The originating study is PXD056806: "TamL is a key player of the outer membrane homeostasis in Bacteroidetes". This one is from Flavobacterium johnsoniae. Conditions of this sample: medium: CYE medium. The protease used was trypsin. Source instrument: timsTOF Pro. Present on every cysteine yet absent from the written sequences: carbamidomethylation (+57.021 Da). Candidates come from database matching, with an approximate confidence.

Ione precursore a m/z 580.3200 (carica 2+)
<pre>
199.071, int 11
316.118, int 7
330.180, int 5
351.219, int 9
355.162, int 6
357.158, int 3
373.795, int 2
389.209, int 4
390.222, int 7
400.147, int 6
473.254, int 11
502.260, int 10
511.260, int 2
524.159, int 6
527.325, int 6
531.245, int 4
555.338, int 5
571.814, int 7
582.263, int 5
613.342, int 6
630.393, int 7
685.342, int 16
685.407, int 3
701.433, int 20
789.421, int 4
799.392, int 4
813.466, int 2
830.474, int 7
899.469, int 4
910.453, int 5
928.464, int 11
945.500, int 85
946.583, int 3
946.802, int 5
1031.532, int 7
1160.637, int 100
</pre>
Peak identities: 630.39 y5 | 701.43 y6 +A | 351.22 y6²⁺ | 830.47 y7 +E | 945.50 y8 +D | 473.25 y8²⁺ | 928.46 y8-NH3
Peptide: TIDEAIKQNK
Match probability: 99%
Error: +0.9 ppm
Bond coverage: 4 of 9
Neutral mass: 1158.625 Da
Order taken from the database: T1-I2, I6-K10